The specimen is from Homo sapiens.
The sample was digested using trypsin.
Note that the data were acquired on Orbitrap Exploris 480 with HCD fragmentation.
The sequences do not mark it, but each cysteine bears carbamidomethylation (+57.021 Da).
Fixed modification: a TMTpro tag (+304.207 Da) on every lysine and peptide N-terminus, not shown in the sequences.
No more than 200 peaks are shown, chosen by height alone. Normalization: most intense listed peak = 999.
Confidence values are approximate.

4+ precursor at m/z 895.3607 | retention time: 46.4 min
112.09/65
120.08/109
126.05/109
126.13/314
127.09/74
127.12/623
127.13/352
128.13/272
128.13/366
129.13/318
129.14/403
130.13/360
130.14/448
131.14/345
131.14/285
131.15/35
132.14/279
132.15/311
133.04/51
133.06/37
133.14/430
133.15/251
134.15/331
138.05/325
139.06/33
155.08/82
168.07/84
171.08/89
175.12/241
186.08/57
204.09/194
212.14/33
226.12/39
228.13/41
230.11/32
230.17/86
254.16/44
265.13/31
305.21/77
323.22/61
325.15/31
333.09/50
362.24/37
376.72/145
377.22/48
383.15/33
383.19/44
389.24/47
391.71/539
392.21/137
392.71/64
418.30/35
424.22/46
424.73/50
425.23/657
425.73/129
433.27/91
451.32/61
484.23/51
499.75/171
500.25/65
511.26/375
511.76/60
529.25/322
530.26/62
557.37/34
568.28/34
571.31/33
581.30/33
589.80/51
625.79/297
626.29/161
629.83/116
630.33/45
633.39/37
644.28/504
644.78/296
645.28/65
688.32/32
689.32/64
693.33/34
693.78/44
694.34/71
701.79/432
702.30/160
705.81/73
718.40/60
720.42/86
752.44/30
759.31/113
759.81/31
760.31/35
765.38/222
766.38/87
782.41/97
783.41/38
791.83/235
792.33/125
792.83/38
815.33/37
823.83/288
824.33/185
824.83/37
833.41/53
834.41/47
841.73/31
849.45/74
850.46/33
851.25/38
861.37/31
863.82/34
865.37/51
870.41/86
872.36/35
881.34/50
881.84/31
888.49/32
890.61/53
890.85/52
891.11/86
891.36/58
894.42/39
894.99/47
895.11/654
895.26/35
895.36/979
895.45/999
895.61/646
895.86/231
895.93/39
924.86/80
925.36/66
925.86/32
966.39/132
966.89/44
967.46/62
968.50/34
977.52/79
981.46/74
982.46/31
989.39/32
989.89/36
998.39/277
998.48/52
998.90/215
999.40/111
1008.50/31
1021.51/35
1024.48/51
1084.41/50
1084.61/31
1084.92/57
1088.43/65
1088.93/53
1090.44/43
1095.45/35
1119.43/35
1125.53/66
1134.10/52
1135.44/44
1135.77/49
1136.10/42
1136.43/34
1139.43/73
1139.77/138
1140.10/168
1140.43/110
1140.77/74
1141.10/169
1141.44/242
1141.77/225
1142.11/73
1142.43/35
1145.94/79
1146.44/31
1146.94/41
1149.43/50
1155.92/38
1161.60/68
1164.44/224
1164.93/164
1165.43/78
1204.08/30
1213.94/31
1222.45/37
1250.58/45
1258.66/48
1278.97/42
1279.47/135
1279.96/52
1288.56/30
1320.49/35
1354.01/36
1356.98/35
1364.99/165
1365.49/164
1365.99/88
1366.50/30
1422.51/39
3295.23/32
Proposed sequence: LRCN[Deamidated]GDNDCGDFSDEDDCESEPRPPCR at M+1 (prob. 0.90)
Modifications: deamidation on N4 | Molecular formula: C133[13C]7H214N42[15N]2O58S4 | Intensity explained: 73% | Protein's organism: Homo sapiens | Order not fixed by the main ion series: R2-C3, G5-D6, G10-D11, C18-E19, S20-E21, P22-R23, P24-C26
Identified fragments: 112.09 immonium R-NH3, 120.08 immonium F, 126.13 tag reporter, 127.12 tag reporter, 127.13 tag reporter, 128.13 tag reporter, 128.13 tag reporter, 129.13 tag reporter, 129.14 tag reporter, 130.13 tag reporter, 130.14 tag reporter, 131.14 tag reporter, 131.14 tag reporter, 131.15 tag reporter, 132.14 tag reporter, 132.15 tag reporter, 133.04 immonium C(cam), 133.14 tag reporter, 133.15 tag reporter, 134.15 tag reporter, 175.12 y_1, 254.16 internal PR, 265.13 y_4^2+, 305.21 tag ion, 333.09 internal CN[Deamidated]G, 383.19 y_6-NH3^2+, 391.71 y_6^2+, 392.21 y_6^2+ isotope, 392.71 y_6^2+ 2nd isotope, 418.30 b_1, 425.23 b_4^2+, 425.73 b_4^2+ isotope, 499.75 y_8^2+, 500.25 y_8^2+ isotope, 511.26 b_6^2+, 511.76 b_6^2+ isotope, 529.25 y_4, 530.26 y_4 isotope, 557.37 b_2-NH3, 568.28 b_7^2+, 625.79 b_8^2+, 626.29 b_8^2+ isotope, 644.28 y_10^2+, 644.78 y_10^2+ isotope, 645.28 y_10^2+ 2nd isotope, 701.79 y_11^2+, 702.30 y_11^2+ isotope, 705.81 b_9^2+, 759.31 y_12^2+, 759.81 y_12^2+ isotope, 760.31 y_12^2+ 2nd isotope, 765.38 y_6-NH3, 766.38 y_6-NH3 isotope, 782.41 y_6, 783.41 y_6 isotope, 791.83 b_11^2+, 792.33 b_11^2+ isotope, 792.83 b_11^2+ 2nd isotope, 823.83 y_13^2+, 824.33 y_13^2+ isotope, 824.83 y_13^2+ 2nd isotope, 849.45 b_4, 850.46 b_4 isotope, 865.37 b_12^2+, 881.34 y_14^2+, 881.84 y_14^2+ isotope, 890.61 prec-H2O^4+, 890.85 prec-NH3^4+, 891.11 prec-NH3^4+ isotope, 891.36 prec-NH3^4+ 2nd isotope, 895.11 prec^4+, 895.36 prec^4+ isotope, 895.61 prec^4+ 2nd isotope, 895.86 prec^4+ 3rd isotope, 924.86 y_15^2+, 925.36 y_15^2+ isotope, 925.86 y_15^2+ 2nd isotope, 966.39 b_14^2+, 966.89 b_14^2+ isotope, 981.46 y_8-NH3, 982.46 y_8-NH3 isotope, 989.39 y_16-H2O^2+, 989.89 y_16-H2O^2+ isotope, 998.39 y_16^2+, 998.48 y_8, 998.90 y_16^2+ isotope, 999.40 y_16^2+ 2nd isotope, 1021.51 b_6, 1084.41 y_18^2+, 1084.92 y_18^2+ isotope, 1088.43 b_16^2+, 1088.93 b_16^2+ isotope, 1145.94 b_17^2+, 1146.44 b_17^2+ isotope, 1146.94 b_17^2+ 2nd isotope, 1155.92 y_19-NH3^2+, 1164.44 y_19^2+, 1164.93 y_19^2+ isotope, 1165.43 y_19^2+ 2nd isotope, 1250.58 b_8, 1278.97 y_21^2+, 1279.47 y_21^2+ isotope, 1279.96 y_21^2+ 2nd isotope, 1364.99 y_23^2+, 1365.49 y_23^2+ isotope, 1365.99 y_23^2+ 2nd isotope, 1366.50 y_23^2+ 3rd isotope, 1422.51 y_24^2+